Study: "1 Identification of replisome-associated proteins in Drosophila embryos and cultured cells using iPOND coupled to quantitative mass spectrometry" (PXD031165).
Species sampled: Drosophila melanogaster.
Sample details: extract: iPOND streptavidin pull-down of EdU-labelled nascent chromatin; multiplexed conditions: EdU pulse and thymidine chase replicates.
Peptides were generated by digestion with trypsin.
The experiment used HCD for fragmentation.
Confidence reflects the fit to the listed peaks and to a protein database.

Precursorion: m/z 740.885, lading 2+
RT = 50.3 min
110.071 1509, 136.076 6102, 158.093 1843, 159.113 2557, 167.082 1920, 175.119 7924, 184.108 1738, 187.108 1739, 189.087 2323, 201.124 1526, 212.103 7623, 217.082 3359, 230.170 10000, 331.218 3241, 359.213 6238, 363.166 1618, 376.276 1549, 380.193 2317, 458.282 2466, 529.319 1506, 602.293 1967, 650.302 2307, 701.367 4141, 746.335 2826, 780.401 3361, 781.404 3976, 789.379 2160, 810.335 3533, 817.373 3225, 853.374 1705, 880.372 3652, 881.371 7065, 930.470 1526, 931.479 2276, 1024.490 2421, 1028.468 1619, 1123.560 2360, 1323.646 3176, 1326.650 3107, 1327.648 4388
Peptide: (+229.16)-EVAGDTQVNYR (99%)
Mods: a TMT 6/10/11-plex tag on the N-terminus
Monoisotopic mass: 1479.7521 Da
Matched intensity: 37%
Cleavages seen: 6 of 10
Stretches of unproven order: G4-D5, T6-Q7, V8-Y10
Ion assignments:
175.119	y1
780.401	y6
359.213	b1
458.282	b2
529.319	b3
701.367	b5
930.470	b7
158.093	y1-NH3
331.218	a1
136.076	immonium Y
230.170	cleaved tag